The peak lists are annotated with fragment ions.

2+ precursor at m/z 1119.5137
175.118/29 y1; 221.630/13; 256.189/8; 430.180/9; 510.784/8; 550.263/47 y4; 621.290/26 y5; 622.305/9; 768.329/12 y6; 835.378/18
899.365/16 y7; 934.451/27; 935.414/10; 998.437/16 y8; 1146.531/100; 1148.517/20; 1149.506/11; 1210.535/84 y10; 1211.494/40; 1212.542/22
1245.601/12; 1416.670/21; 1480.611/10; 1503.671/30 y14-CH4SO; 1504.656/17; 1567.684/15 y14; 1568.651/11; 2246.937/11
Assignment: LSLDNQSGNVPDVMM[Oxidation]APYDR
Probability correct: 0.85
Could also be: none
PTMs: oxidation on M15 | Chemical formula: C93H148N26O34S2 | Theoretical neutral mass: 2237.0093 Da | Precursor mass error: +1.6 ppm | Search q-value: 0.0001 | Protein match: Maltooligosaccharide ABC transporter solute-binding lipoprotein (malX, P59213) | Position in protein: 85-104 | Measured neutral mass: 2237.013 Da | Residues whose order the peaks leave open: L1-Q6, S7-V10, P11-D12, P17-D19

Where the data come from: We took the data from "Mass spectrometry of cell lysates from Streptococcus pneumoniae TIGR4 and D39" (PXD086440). The study's record names Streptococcus pneumoniae TIGR4 and Streptococcus pneumoniae D39. Sample conditions: strain: TIGR4; genotype: wild type; material: cell lysate; extract: size-exclusion fractions 4-5, >10 kDa, SDS-PAGE band. Protein digestion was performed with trypsin. Spectrometer: Q Exactive HF.